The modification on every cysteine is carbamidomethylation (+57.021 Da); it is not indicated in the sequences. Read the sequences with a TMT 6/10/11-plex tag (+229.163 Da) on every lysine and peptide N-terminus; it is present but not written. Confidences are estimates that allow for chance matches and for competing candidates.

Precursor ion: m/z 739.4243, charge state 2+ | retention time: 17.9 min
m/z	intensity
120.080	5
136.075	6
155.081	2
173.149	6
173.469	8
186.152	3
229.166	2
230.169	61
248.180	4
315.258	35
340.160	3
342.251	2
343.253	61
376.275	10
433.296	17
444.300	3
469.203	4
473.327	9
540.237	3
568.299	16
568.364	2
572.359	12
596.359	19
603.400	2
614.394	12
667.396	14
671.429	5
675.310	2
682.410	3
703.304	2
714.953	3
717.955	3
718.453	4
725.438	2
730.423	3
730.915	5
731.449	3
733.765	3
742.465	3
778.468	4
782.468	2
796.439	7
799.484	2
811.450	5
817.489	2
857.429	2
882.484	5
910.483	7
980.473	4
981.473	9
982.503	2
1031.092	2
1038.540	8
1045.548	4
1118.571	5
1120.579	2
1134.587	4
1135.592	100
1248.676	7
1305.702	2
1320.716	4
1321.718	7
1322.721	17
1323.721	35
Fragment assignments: y1 at 376.275, y2 at 433.296, y3 at 596.359, y4 at 667.396, y5 at 796.439, y6 at 910.483, y8 at 1038.540, y9 at 1135.592, y9^2 at 568.299, b1 at 343.253, b4 at 568.364, b5 at 682.410, b6 at 811.450, b7 at 882.484, b8 at 1045.548, y9-NH3 at 1118.571, a1 at 315.258, precursor-H2O^2 at 730.423, precursor-NH3^2 at 730.915, PG internal at 155.081, PGAN internal at 340.160, PGANE internal at 469.203, PGANEA internal at 540.237, imm. Y at 136.075, tag ion at 230.169
Best candidate: LPGANEAYGK
Confidence: 99%
Monoisotopic mass: 1476.8342 Da
Mass error: -0.1 ppm
Bonds covered: 8 of 9
Protein's organism: Chaetomium thermophilum
Order not fixed by the main ion series: G3-A4

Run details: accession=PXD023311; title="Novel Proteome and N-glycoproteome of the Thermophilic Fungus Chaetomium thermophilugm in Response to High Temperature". Taxon: Thermochaetoides thermophila. Sample details: strain: CGMCC 3.17990; material: mycelium; medium: CCM medium; time: 3 days growth; temperature: 30, 50 and 55 °C mixed in one TMT set; fraction: 8. Protease for the digest: trypsin. The spectra come from Q Exactive Plus, and fragmentation was by HCD.